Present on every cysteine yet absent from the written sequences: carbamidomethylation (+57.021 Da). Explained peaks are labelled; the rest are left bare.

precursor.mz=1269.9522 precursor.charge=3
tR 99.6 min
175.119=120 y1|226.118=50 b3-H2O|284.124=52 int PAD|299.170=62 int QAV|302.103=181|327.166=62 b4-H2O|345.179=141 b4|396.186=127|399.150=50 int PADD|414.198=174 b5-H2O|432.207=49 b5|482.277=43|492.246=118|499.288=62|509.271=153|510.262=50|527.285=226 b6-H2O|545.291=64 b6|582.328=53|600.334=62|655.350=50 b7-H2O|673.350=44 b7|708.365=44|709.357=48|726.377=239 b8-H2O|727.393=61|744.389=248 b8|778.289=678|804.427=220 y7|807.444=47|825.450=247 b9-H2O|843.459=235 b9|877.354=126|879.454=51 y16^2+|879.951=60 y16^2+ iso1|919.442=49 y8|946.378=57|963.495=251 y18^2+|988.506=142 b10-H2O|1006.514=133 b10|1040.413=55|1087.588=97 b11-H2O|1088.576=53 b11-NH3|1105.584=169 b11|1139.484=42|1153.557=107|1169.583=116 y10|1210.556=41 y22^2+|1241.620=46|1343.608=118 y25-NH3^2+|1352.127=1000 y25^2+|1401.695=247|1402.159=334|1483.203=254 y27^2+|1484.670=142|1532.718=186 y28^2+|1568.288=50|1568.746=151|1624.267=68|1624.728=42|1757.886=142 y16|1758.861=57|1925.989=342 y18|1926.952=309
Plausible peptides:
  GSVTSIQAVYVPADDYTDPAPATTFAHLDATTNLER (prob. 90%)
Modified residues: none
Calculated mass: 3806.8275 Da
Precursor mass error: +1.9 ppm
Cleavages seen: 15 of 35
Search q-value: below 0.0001
Neutral mass: 3806.835 Da

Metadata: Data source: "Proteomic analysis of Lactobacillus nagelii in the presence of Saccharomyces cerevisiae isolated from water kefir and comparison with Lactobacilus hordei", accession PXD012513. Experimental condition: organism: Liquorilactobacillus hordei; strain: TMW 1.1822; material: whole culture cells; treatment: none (single culture); time: 10 hour; medium: water kefir medium. Digested with trypsin. Instrument used: Q Exactive HF. Fragmentation used: HCD.